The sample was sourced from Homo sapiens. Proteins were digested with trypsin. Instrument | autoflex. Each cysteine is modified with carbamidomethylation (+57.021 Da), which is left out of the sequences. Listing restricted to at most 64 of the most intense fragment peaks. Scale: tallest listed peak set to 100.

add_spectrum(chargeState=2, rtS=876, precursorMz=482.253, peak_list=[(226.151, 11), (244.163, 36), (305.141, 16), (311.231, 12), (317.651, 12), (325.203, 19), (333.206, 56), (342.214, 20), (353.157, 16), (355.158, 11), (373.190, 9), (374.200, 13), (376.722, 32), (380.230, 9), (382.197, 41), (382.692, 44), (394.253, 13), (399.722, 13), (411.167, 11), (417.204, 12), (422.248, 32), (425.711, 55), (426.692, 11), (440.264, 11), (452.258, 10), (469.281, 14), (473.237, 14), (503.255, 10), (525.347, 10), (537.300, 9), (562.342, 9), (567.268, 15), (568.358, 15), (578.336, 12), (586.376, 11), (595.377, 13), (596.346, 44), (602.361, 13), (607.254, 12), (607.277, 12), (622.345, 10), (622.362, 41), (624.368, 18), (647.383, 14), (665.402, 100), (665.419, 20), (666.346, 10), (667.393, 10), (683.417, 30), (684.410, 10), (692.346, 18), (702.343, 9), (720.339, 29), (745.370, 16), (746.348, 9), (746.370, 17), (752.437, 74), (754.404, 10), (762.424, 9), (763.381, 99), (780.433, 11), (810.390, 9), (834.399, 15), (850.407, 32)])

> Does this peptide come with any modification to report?
Yes, this peptide has phosphorylation on S6.

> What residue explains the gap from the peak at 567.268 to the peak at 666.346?
With a residue mass of 99.068, valine (V) matches the gap of 99.078.

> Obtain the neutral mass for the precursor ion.
The m/z less the proton mass (1.00728), all multiplied by 2, is 962.491 Da.

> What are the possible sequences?
* LSPVRS[Phospho]PK: almost certain, 99%

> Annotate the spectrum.
244.163 y2
333.206 y6-H3PO4 2+
373.190 y6-H2O 2+
376.722 y7-H3PO4 2+
382.197 y6 2+
411.167 y3
417.204 y7-NH3 2+
425.711 y7 2+
469.281 y4-H3PO4
567.268 y4
568.358 y5-H3PO4
622.362 b6-H3PO4
665.402 y6-H3PO4
666.346 y5
692.346 a6
702.343 b6-H2O
720.339 b6
745.370 y6-H2O
746.370 y6-NH3
752.437 y7-H3PO4
763.381 y6
850.407 y7

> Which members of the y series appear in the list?
y2, y3, y4, y5, y6 and y7.

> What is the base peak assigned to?
That's y6-H3PO4 at m/z 665.402, in other words the last 6 residues (PVRSPK), charge 1+ after loss of phosphoric acid.